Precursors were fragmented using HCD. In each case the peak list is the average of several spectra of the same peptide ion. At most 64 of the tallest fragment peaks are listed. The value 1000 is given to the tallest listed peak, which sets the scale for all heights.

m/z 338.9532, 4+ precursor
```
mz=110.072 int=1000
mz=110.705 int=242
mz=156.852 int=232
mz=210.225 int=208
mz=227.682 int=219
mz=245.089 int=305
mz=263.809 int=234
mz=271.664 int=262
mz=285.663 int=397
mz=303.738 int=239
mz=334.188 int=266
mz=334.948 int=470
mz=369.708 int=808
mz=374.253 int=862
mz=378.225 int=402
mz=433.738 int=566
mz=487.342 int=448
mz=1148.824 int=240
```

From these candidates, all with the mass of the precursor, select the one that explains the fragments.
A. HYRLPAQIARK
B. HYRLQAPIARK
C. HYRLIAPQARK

A, that is, HYRLPAQIARK. b and y ions matched to peaks: 6 for A, 4 for B and 2 for C.

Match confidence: 99%
Fragment matches:
mz,ion
110.072,H immonium
285.663,b4 2+
334.188,b5 2+
369.708,b6 2+
374.253,y3
433.738,b7 2+
487.342,y4